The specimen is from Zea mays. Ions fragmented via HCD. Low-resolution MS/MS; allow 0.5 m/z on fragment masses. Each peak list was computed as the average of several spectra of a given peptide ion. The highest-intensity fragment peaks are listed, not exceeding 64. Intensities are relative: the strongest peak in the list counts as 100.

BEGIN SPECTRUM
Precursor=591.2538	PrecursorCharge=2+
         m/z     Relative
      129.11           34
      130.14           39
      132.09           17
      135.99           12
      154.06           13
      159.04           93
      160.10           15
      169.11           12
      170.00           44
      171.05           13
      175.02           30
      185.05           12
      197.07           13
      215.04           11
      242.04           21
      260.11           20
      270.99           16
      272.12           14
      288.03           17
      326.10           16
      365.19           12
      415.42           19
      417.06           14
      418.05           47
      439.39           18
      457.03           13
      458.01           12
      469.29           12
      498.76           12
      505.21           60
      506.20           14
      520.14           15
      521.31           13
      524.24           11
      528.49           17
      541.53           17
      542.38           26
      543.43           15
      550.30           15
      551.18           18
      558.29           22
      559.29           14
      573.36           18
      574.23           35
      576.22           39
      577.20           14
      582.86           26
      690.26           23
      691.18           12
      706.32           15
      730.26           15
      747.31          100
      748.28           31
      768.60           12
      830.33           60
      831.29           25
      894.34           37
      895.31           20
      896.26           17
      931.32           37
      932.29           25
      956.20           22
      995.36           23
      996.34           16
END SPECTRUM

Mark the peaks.
y_1 +R (175.02), y_4 +GGE (418.05), y_5 +S (505.21), y_6 +A (576.22), y_7 +N (690.26), y_8 +G (747.31), y_9 +M[+15.9949] (894.34), y_10 +T (995.36), b_2 +WT (288.03), y_8-17 (730.26), b_3-18 (417.06), a_2 (260.11), y_5 iso1 (506.20), y_6 iso1 (577.20), y_7 iso1 (691.18), y_8 iso1 (748.28), y_9 iso1 (895.31), y_10 iso1 (996.34)

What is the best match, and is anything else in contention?
1. WTM[+15.9949]GNASGGER - almost certain, 99%

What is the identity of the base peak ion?
Assignment for m/z 747.31: y_8, i.e. the last 8 residues (GNASGGER), charge 1+.

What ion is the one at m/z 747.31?
m/z 747.31 represents y_8, namely the last 8 residues (GNASGGER), charge 1+.

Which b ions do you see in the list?
b2.